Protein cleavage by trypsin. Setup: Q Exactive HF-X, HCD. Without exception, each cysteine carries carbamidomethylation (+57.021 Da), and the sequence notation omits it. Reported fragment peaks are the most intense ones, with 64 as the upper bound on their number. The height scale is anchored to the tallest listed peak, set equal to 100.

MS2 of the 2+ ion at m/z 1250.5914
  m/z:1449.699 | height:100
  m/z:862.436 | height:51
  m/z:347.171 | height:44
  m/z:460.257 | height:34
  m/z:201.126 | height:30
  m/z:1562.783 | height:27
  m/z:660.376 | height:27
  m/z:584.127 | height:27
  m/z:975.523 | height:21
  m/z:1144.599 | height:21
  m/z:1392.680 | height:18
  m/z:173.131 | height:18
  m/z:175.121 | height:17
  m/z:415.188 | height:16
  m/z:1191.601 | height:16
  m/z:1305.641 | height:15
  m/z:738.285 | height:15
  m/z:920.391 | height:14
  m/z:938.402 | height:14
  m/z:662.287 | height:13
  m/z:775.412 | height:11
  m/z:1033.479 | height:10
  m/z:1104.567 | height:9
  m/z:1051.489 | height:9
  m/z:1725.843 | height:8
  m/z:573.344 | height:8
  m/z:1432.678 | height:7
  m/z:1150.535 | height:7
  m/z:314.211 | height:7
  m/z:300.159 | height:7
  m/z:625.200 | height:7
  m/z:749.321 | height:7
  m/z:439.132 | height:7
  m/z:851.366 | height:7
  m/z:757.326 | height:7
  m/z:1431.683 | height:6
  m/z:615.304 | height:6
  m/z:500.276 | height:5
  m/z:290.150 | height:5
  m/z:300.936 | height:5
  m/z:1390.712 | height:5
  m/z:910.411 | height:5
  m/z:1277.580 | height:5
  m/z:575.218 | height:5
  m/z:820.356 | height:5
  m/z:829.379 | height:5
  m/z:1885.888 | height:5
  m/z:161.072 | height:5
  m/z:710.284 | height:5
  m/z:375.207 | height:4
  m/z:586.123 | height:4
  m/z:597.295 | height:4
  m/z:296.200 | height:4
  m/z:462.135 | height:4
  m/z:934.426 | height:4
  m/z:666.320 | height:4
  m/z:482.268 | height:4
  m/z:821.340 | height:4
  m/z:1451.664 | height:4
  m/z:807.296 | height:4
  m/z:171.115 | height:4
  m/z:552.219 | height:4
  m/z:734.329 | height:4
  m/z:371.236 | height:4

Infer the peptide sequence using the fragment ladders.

The precursor, m/z 1250.5914 with charge state 2+, has neutral mass 2499.168 Da.

Here is the y series, read from the C-terminus and starting from water plus a proton (19.018):
y1 175.121: +156.103 = R
y2 290.150: +115.029 = D
y3 347.171: +57.021 = G
y4 460.257: +113.086 = L/I
y5 573.344: +113.087 = L/I
y6 660.376: +87.032 = S
y8 862.436: +202.060 = a gap consistent with A + M, or D + S
y9 975.523: +113.087 = L/I
y10 1104.567: +129.044 = E
y11 1191.601: +87.034 = S
y12 1305.641: +114.040 = N
y13 1392.680: +87.039 = S
y14 1449.699: +57.019 = G
y15 1562.783: +113.084 = L/I
y16 1725.843: +163.060 = Y
y17 1885.888: +160.045 = C(+57.02)
From the last y ion to the intact peptide (MH+): 614.29 = a gap of unknown composition

The b series is read from the N-terminus and starts from a proton (1.007):
b2 201.126: +200.119 = a gap consistent with L/I + S, or T + V
b3 314.211: +113.085 = L/I
b4 371.236: +57.025 = G
b5 500.276: +129.040 = E
b6 615.304: +115.028 = D
b8 938.402: +323.098 = a gap consistent with C(+57.02) + Y
b9 1051.489: +113.087 = L/I

Sequence with mass gaps: <200.119>LGEDCYLGSNSEL<202.060>SLLGDR. Any L could be I.

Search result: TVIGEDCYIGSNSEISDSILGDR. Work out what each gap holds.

200.119 Da is TV, whose residues add up to 200.116.
202.060 Da is SD, whose residues add up to 202.059.
Total: 2499.144 Da calculated, 2499.168 Da from the precursor.

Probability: 99%
Marked peaks: 175.121 (y1) | 290.150 (y2) | 347.171 (y3) | 460.257 (y4) | 573.344 (y5) | 660.376 (y6) | 862.436 (y8) | 975.523 (y9) | 1104.567 (y10) | 1191.601 (y11) | 1305.641 (y12) | 1392.680 (y13) | 1449.699 (y14) | 1562.783 (y15) | 1725.843 (y16) | 1885.888 (y17) | 1150.535 (y21^2) | 201.126 (b2) | 314.211 (b3) | 371.236 (b4) | 500.276 (b5) | 615.304 (b6) | 938.402 (b8) | 1051.489 (b9) | 1431.683 (y14-H2O) | 1432.678 (y14-NH3) | 296.200 (b3-H2O) | 482.268 (b5-H2O) | 597.295 (b6-H2O) | 757.326 (b7-H2O) | 920.391 (b8-H2O) | 1033.479 (b9-H2O) | 173.131 (a2) | 910.411 (a8) | 171.115 (int IG) | 300.159 (int IGE) | 415.188 (int IGED) | 439.132 (int DCY) | 462.135 (int GEDC) | 552.219 (int DCYI)